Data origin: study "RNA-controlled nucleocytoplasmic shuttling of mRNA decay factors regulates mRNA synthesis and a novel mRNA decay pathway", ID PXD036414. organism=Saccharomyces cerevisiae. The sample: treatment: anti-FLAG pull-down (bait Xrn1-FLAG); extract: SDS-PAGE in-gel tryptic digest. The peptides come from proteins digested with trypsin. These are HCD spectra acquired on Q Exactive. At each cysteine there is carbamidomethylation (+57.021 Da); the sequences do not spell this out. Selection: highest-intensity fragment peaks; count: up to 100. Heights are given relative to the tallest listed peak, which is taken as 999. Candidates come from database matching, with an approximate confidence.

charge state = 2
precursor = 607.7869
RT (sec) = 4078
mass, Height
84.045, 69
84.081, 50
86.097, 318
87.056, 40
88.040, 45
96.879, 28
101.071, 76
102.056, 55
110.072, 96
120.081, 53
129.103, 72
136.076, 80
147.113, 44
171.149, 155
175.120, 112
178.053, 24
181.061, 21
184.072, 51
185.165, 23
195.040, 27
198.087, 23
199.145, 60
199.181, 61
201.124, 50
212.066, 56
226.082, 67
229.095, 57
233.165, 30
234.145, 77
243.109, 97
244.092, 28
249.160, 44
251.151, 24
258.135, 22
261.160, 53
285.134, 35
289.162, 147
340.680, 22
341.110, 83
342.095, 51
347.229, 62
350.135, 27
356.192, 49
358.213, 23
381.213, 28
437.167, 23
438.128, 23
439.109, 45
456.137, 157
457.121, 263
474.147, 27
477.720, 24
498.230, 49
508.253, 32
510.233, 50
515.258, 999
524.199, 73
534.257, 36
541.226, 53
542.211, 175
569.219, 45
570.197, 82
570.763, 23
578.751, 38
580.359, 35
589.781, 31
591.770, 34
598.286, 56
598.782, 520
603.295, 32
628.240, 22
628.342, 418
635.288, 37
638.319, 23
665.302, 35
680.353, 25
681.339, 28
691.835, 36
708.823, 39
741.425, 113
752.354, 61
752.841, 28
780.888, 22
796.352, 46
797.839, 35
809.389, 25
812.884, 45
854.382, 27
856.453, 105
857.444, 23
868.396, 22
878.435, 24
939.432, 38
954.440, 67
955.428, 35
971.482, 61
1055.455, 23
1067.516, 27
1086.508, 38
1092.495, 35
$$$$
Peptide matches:
1. QN(deam)DDILPENR [high]
Intensity explained: 54%
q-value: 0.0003
Organism: Saccharomyces cerevisiae
Assignments:
m/z 515.258: y4
m/z 598.782: prec-H2O^2
m/z 628.342: y5
m/z 86.097: imm. L/I
m/z 457.121: b4-NH3
m/z 456.137: b4-H2O
m/z 289.162: y2
m/z 741.425: y6
m/z 175.120: y1
m/z 856.453: y7
m/z 341.110: b3-H2O
m/z 101.071: a1
m/z 84.045: imm. E-H2O
m/z 226.082: b2-H2O
m/z 971.482: y8
m/z 102.056: imm. E
m/z 342.095: b3-NH3
m/z 498.230: y4-NH3
m/z 569.219: b5-H2O
m/z 88.040: imm. D
m/z 87.056: imm. N
m/z 1086.508: y9
m/z 244.092: b2
m/z 474.147: b4